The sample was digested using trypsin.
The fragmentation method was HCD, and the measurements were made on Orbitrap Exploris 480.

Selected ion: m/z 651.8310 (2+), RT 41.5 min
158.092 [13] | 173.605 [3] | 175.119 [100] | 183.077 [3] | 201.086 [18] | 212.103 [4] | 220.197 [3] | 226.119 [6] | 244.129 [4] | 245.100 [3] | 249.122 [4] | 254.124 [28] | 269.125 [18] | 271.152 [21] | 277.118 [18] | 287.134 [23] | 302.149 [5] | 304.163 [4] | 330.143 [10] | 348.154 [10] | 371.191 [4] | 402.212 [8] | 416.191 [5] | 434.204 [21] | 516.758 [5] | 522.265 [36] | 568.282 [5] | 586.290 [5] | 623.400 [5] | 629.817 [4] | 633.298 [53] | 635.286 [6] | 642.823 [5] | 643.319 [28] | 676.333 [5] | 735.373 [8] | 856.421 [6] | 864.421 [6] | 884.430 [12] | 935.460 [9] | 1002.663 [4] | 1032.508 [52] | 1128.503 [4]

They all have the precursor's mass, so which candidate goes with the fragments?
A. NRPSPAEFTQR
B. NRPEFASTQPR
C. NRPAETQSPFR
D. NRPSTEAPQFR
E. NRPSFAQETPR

C - NRPAETQSPFR. Looking at matched b and y ions, we get 5 for A, 5 for B, 9 for C, 5 for D and 5 for E.

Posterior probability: 99%
Marked peaks:
mz,ion
158.092,y1-NH3+
175.119,y1+
183.077,AE-H2O internal
201.086,AE internal
254.124,b2-NH3+
271.152,b2+
402.212,y3-NH3+
434.204,b8-NH3++
516.758,y9++
568.282,b5+
586.290,y10-NH3++
642.823,p-H2O++
643.319,p-NH3++
735.373,y6+
856.421,a8+
864.421,y7+
884.430,b8+
935.460,y8+
1032.508,y9+